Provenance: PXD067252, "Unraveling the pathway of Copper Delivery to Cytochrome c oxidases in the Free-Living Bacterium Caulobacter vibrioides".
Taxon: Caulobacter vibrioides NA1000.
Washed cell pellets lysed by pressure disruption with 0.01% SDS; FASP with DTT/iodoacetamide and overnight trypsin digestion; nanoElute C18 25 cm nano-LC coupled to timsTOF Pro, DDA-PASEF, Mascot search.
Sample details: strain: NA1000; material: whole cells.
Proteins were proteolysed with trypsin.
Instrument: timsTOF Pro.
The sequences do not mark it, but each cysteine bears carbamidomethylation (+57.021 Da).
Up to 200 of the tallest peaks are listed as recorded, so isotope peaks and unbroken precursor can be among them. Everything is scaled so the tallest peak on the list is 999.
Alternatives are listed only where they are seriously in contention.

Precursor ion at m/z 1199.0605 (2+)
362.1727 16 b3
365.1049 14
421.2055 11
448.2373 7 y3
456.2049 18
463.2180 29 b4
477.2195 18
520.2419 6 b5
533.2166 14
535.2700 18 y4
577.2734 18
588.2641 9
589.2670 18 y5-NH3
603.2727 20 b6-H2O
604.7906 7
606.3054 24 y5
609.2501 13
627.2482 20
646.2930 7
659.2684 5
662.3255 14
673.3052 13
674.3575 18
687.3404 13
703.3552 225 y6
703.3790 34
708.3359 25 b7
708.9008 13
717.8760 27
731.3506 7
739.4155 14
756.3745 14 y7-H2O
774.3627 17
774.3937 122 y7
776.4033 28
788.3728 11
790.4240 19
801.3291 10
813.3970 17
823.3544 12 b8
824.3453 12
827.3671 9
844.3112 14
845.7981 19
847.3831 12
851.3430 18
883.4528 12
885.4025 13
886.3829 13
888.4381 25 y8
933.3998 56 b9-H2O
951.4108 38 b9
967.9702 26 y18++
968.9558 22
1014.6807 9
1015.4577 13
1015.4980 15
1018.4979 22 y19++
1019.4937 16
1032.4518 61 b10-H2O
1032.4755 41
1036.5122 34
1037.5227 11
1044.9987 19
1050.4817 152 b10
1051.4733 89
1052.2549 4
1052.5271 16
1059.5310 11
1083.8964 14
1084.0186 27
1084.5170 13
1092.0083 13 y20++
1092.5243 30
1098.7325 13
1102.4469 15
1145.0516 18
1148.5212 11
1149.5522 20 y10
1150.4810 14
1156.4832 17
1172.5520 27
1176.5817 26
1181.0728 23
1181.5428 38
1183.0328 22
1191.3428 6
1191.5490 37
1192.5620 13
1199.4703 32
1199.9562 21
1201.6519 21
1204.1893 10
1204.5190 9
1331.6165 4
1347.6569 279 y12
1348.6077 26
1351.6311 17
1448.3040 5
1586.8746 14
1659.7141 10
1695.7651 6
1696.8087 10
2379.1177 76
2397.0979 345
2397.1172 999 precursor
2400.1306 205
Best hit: VDFTGTSDQVPTNFNAPASICR (high, 99%)
PTMs: only the fixed ones; Chemical formula: C102H157N29O36S; Calculated mass: 2396.1067 Da; Explained intensity: 53%; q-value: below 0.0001; Species: Caulobacter vibrioides; Precursor neutral mass: 2396.106 Da